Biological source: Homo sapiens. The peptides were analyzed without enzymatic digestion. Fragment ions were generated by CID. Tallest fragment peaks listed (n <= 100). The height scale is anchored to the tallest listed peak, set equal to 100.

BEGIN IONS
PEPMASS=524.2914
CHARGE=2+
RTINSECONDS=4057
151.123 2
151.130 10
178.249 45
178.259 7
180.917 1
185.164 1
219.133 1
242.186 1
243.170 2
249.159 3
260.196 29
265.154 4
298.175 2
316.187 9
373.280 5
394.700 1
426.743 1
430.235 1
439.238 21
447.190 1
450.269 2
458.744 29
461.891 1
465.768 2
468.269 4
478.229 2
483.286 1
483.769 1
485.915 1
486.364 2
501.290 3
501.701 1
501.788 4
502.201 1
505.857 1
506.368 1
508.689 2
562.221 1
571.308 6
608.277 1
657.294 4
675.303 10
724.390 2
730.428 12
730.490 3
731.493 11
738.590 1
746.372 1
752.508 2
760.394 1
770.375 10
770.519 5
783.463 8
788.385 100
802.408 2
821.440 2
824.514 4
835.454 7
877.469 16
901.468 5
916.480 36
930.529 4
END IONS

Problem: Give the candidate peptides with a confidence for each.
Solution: GLM(ox)EDLLKL
Probability correct: 0.99

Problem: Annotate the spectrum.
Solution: 260.196 y2, 373.280 y3, 486.364 y4, 730.428 y6, 877.469 y7, 439.238 y7++, 447.190 b4, 562.221 b5, 675.303 b6, 788.385 b7, 916.480 b8, 458.744 b8++, 242.186 y2-H2O, 243.170 y2-NH3, 430.235 y7-H2O++, 657.294 b6-H2O, 724.390 b7-CH4SO, 770.375 b7-H2O, 760.394 a7

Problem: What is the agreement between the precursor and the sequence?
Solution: Theoretical m/z 524.2914; mass error +0.1 ppm.

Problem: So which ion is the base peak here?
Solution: The ion observed at m/z 788.385 is b7. It represents the first 7 residues (GLMEDLL), charge 1+.

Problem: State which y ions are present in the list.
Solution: y2, y3, y4, y6 and y7.

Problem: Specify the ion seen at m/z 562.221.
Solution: Ion: b5. m/z: 562.221. Corresponds to the first 5 residues (GLMED), charge 1+.